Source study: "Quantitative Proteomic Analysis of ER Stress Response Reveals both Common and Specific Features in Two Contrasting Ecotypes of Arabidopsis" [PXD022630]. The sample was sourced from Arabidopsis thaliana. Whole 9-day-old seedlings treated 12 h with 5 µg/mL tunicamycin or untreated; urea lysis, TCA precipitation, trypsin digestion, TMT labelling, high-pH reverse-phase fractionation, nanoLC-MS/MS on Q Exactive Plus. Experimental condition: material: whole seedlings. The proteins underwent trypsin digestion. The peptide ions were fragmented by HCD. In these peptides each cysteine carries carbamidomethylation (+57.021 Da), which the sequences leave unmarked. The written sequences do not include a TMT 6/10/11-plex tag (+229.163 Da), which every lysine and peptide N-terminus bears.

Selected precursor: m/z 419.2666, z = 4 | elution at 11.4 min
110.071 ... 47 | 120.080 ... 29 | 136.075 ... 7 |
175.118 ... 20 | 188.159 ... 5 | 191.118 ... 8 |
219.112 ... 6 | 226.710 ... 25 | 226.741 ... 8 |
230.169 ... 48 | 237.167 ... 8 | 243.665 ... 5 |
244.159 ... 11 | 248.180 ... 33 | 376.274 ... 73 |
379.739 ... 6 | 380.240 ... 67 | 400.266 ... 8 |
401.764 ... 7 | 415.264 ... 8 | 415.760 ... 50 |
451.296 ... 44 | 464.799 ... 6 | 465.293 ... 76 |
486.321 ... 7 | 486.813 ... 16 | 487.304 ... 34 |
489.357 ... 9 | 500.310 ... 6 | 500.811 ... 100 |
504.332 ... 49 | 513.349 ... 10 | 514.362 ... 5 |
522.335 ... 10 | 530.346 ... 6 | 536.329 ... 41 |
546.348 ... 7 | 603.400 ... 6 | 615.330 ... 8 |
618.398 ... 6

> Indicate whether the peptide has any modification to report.
No reportable modification.

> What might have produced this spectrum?
KGDAVAAVQK (99%)

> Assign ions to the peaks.
376.27 → y1
504.33 → y2
603.40 → y3
380.24 → b3^2
415.76 → b4^2
465.29 → b5^2
500.81 → b6^2
536.33 → b7^2
486.32 → y2-H2O
487.30 → y2-NH3
244.16 → y2-NH3^2
230.17 → intact tag

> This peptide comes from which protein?
Translation initiation factor IF-2, chloroplastic (At1g17220, Q9SHI1), residues 212 to 221 (shared; other genes: 1).

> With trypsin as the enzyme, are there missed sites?
The chain stayed uncut after K1, which makes 1.